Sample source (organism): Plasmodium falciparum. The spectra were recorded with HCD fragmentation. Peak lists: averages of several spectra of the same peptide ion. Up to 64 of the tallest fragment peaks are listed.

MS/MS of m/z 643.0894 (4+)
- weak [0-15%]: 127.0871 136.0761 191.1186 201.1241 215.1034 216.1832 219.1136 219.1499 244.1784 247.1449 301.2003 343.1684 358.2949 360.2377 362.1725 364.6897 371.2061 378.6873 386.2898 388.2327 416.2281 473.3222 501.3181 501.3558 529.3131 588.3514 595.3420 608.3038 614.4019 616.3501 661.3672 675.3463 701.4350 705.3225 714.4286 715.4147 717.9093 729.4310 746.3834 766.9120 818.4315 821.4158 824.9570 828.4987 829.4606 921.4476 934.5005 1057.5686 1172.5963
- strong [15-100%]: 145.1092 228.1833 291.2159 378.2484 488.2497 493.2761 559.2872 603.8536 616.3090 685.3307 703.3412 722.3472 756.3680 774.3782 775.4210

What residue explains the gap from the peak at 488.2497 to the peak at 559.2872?
A residue mass of 71.0371, that of alanine (A), matches the observed gap of 71.0375.

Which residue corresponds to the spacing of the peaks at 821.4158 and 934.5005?
The interval measures 113.0847 and matches leucine or isoleucine (L/I), residue mass 113.0841.

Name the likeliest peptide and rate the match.
  (itraq4)-VEDAGSAFVDLDK(itraq4)IVNDDSK(itraq4) [0.99]

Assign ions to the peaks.
378.2484 (y2) | 685.3307 (b6-18) | 488.2497 (b3) | 145.1092 (intact tag) | 603.8536 (y8(2+)) | 756.3680 (b7-18) | 291.2159 (y1) | 774.3782 (b7) | 703.3412 (b6) | 493.2761 (y3) | 559.2872 (b4) | 722.3472 (y5) | 775.4210 (y11(2+)) | 616.3090 (b5) | 717.9093 (y10(2+)) | 821.4158 (y6) | 501.3181 (internal-LDK(itraq4)) | 244.1784 (b1) | 616.3501 (internal-DLDK(itraq4)) | 608.3038 (y4) | 661.3672 (y9(2+)) | 921.4476 (b8) | 824.9570 (y12(2+)) | 388.2327 (internal-DK(itraq4)) | 216.1832 (a1) | 675.3463 (a6) | 362.1725 (internal-FVD) | 934.5005 (y7) | 360.2377 (y2-18) | 247.1449 (y3(2+)) | 191.1186 (internal-AF-28) | 705.3225 (y5-17) | 215.1034 (internal-VD) | 358.2949 (internal-K(itraq4)I-28) | 766.9120 (y11-17(2+)) | 818.4315 (b13(2+)) | 614.4019 (internal-LDK(itraq4)I) | 746.3834 (a7) | 595.3420 (y8-17(2+)) | 219.1136 (internal-AF) | 386.2898 (internal-K(itraq4)I)

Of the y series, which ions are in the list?
y1, y2, y3, y4, y5, y6, y7, y8, y9, y10, y11 and y12.

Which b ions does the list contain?
b1, b3, b4, b5, b6, b7, b8 and b13.

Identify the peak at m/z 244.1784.
Assignment for m/z 244.1784: b1, i.e. the first residue (V), charge 1+.